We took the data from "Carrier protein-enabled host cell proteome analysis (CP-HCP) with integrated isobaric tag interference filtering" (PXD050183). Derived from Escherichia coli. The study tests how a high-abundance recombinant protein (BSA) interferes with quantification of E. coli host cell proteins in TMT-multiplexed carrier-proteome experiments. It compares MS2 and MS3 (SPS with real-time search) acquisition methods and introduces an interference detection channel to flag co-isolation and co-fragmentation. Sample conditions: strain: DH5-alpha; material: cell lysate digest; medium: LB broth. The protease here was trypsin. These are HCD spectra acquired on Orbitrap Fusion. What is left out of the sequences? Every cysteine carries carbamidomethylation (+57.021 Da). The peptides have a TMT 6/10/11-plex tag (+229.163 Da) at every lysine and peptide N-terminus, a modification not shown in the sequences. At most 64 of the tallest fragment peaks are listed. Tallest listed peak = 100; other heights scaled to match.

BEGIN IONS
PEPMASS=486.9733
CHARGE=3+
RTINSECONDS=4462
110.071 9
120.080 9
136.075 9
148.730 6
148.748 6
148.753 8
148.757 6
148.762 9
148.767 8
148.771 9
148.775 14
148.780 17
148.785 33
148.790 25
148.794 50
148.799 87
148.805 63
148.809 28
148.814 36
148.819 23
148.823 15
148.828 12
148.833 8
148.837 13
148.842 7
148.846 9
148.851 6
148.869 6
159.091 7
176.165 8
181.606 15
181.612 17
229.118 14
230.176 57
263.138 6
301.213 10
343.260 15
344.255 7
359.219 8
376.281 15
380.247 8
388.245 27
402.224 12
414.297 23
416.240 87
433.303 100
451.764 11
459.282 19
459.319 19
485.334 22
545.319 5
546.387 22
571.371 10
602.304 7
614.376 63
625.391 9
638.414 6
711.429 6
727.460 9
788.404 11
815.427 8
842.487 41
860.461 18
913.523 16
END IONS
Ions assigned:
* 376.281 = y1
* 433.303 = y2
* 546.387 = y3
* 343.260 = b1
* 414.297 = b2
* 485.334 = b3
* 614.376 = b4
* 727.460 = b5
* 842.487 = b6
* 913.523 = b7
Candidate: LAAELDALGK (99%)
Mods: only the fixed ones
Precursor error: +8.3 ppm
Matched intensity: 26%
Bonds covered: 9 of 9
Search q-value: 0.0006
Organism: Escherichia coli
Order taken from the database: none